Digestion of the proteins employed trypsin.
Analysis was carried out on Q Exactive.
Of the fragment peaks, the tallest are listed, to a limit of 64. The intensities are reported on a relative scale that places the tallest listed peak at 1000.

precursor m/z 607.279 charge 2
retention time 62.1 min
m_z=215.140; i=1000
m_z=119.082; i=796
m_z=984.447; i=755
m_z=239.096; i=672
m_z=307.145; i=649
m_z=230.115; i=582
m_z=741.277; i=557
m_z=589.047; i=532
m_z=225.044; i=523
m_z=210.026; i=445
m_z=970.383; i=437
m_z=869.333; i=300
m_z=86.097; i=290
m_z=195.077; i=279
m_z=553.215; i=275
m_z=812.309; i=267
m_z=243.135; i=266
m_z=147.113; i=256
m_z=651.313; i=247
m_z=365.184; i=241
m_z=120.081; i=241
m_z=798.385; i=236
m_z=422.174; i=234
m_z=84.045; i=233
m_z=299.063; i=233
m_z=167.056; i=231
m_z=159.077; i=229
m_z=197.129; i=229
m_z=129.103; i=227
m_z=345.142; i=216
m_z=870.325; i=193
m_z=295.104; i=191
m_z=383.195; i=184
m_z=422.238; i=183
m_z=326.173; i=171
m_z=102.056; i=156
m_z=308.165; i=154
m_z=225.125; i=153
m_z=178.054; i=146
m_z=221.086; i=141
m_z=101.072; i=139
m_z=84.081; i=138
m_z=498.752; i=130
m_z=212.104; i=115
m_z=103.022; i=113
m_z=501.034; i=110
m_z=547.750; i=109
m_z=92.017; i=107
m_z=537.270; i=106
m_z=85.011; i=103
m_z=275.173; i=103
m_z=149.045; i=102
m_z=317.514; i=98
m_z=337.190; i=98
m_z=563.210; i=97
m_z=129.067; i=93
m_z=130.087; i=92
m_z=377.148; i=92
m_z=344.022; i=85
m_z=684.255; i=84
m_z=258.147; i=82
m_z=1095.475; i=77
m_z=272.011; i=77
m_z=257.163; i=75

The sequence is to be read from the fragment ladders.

Neutral mass 1212.543 Da (precursor m/z 607.279, 2+).

y-ion series, C-terminus onward, starting at 19.018 (water plus a proton):
y1 147.113: +128.095 = K
y2 275.173: +128.060 = Q
y3 422.238: +147.065 = F
y4 537.270: +115.032 = D
y5 651.313: +114.043 = N
y6 798.385: +147.072 = F
y 984.447: +186.062 = a gap that could be W, or A + D, or E + G
From the last y ion to the whole peptide (MH+): 229.10 = a gap that could be Q + T

The b ladder begins at 1.007 (a proton) and is read from the N-terminus:
b2 230.115: +229.108 = a gap that could be Q + T
b3 345.142: +115.027 = D

The complement of y 798.385 lies 71.03 from b 345.142: A

Reading, N- to C-terminus: (229.108 Da)DAFNDFQK (unresolved stretches are given as masses).

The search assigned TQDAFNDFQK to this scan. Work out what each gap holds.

The gap of 229.108 is TQ, calculated 229.106.
The whole peptide comes to 1212.541 Da, against 1212.543 measured.

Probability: 0.99
What each peak is: 147.11 = y1; 275.17 = y2; 422.24 = y3; 537.27 = y4; 651.31 = y5; 798.39 = y6; 984.45 = y8; 230.12 = b2; 345.14 = b3; 129.10 = y1-H2O; 130.09 = y1-NH3; 257.16 = y2-H2O; 258.15 = y2-NH3; 1095.48 = y9-NH3; 547.75 = y9-H2O++; 212.10 = b2-H2O; 377.15 = int FND; 84.05 = imm Q-NH3; 84.08 = imm K-NH3; 101.07 = imm Q; 120.08 = imm F
Likely also present: ELTGAGMMDC[+57.0215]K, 2+, precursor 606.76. Ions: 243.14 = b2; 307.15 = y2; 422.17 = y3; 553.22 = y4; 684.26 = y5; 741.28 = y6; 812.31 = y7; 869.33 = y8; 970.38 = y9